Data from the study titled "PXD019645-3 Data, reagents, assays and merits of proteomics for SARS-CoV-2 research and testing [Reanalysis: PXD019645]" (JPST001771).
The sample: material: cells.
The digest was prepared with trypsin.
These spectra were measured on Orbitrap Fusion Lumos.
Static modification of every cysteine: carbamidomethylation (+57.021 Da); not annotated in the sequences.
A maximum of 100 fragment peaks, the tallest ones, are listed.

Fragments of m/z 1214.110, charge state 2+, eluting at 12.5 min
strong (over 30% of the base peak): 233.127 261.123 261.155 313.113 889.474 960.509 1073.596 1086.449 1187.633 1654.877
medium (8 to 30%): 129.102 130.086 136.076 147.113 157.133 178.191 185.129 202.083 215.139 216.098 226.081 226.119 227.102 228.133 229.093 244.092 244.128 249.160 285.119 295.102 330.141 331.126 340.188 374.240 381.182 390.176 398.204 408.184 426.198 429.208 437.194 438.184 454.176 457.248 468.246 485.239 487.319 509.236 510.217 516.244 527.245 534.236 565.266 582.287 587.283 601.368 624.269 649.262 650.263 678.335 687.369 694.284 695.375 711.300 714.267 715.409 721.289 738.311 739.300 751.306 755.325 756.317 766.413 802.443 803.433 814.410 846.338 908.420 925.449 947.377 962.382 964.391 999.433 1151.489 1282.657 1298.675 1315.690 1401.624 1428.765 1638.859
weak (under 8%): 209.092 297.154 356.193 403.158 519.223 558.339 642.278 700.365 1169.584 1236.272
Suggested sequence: ENSLTNNPELQNIASSNNLLNK, probability 0.99
Mods: none
Elemental formula: C100H167N31O39
Monoisotopic mass: 2426.2037 Da
Matched intensity: 59%
Backbone bonds with an ion: 16 of 21
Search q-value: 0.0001
Order not shown by the fragments: E1-N2, L4-N7, P8-E9
Matched peaks:
129.102	y1-H2O
130.086	y1-NH3
147.113	y1
157.133	internal IA-CO
185.129	internal IA
202.083	internal NS
209.092	internal PE-H2O
215.139	internal LT
216.098	a2
226.081	b2-H2O
227.102	internal PE
228.133	internal NI
229.093	internal NN
244.092	b2
244.128	y2-NH3
261.155	y2
313.113	b3-H2O
330.141	internal TNN
331.126	b3
340.188	internal PEL
356.193	internal LQN
374.240	y3
403.158	internal SSNN
426.198	b4-H2O
429.208	internal SNNL
468.246	internal PELQ
485.239	internal ELQN
487.319	y4
527.245	b5-H2O
582.287	internal PELQN
601.368	y5
642.278	b6-NH3
695.375	internal PELQNI
715.409	y6
755.325	b7-H2O
756.317	b7-NH3
802.443	y7
889.474	y8
960.509	y9
999.433	b9
1073.596	y10
1187.633	y11
1298.675	y12-NH3
1315.690	y12
1428.765	y13
1654.877	y15